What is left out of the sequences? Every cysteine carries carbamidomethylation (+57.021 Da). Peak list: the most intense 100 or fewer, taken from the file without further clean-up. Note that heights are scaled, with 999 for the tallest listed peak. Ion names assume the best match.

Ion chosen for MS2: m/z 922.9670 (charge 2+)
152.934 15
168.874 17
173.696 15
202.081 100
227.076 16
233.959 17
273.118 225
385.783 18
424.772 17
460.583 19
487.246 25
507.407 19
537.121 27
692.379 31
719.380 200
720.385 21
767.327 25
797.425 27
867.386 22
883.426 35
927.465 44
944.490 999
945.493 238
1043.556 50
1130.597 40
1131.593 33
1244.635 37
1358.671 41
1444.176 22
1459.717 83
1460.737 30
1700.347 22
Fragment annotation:
m/z 719.380: y6
m/z 944.490: y9 +PGA
m/z 1043.556: y10 +V
m/z 1130.597: y11 +S
m/z 1244.635: y12 +N
m/z 1358.671: y13 +N
m/z 1459.717: y14 +T
m/z 202.081: b2 +SN
m/z 273.118: b3 +A
m/z 487.246: b5 +IT
m/z 927.465: y9-NH3
m/z 883.426: b9-H2O
m/z 720.385: y6 iso1
m/z 945.493: y9 iso1
m/z 1131.593: y11 iso1
First choice: SNAITNNSVPGAPNRVSF, 99%
PTMs: none | Formula: C78H125N25O27 | Monoisotopic mass: 1843.9177 Da | Precursor error: +1.0 ppm | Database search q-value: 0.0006 | Species: Mycolicibacterium smegmatis | Cleavage: one end was not made by the enzyme | Stretches of unproven order: S1-N2, P10-A12, P13-F18

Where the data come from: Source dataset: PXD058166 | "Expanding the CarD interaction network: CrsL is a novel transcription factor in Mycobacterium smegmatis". Material from Mycolicibacterium smegmatis was analysed. Experimental condition: material: cells; genotype: CarD-FLAG; treatment: anhydrotetracycline induction; dose: 1 ng/mL anhydrotetracycline; time: stationary phase (24 h); medium: Middlebrook 7H9 with 0.2% glycerol and 0.05% Tween 80; extract: anti-FLAG immunoprecipitation eluate. Enzyme: trypsin. MS instrument: Orbitrap Fusion Lumos | fragmentation: HCD.